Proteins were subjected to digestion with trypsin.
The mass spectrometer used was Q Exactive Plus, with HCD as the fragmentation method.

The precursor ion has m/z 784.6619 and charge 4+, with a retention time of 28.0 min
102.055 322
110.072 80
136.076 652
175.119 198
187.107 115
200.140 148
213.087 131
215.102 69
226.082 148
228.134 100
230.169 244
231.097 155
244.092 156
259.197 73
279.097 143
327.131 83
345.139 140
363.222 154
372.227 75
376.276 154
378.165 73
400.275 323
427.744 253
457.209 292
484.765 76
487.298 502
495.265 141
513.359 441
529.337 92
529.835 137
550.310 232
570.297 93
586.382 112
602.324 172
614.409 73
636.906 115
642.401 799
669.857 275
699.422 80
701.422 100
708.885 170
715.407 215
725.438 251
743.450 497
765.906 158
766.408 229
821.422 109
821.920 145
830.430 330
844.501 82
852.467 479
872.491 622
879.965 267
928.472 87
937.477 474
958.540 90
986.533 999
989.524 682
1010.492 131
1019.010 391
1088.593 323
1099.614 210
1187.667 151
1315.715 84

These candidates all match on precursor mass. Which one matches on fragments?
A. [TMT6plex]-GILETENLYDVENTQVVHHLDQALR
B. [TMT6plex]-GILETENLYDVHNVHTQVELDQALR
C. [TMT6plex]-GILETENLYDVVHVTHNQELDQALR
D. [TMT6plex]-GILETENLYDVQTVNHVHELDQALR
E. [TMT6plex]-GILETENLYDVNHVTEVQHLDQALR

A fits best. Number of matched b and y ions: 23 for A, 15 for B, 15 for C, 16 for D and 16 for E.

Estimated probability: 99%
Matched peaks: 175.119 is y1 | 487.298 is y4 | 602.324 is y5 | 715.407 is y6 | 852.467 is y7 | 989.524 is y8 | 495.265 is y8^2+ | 1088.593 is y9 | 1187.667 is y10 | 1315.715 is y11 | 708.885 is y12^2+ | 765.906 is y13^2+ | 830.430 is y14^2+ | 879.965 is y15^2+ | 937.477 is y16^2+ | 1019.010 is y17^2+ | 400.275 is b2 | 513.359 is b3 | 642.401 is b4 | 743.450 is b5 | 872.491 is b6 | 986.533 is b7 | 1099.614 is b8 | 821.422 is y14-18^2+ | 821.920 is y14-17^2+ | 928.472 is y16-18^2+ | 1010.492 is y17-17^2+ | 725.438 is b5-18 | 259.197 is a1 | 614.409 is a4 | 844.501 is a6 | 958.540 is a7 | 187.107 is int. DV-28 | 200.140 is int. NL-28 | 213.087 is int. ET-18 | 215.102 is int. DV | 226.082 is int. EN-18 | 228.134 is int. NL | 231.097 is int. ET | 244.092 is int. EN | 279.097 is int. YD | 327.131 is int. TEN-18 | 345.139 is int. TEN | 378.165 is int. YDV | 102.055 is imm E | 110.072 is imm H | 136.076 is imm Y | 230.169 is tag ion | 766.408 is y13^2+ iso1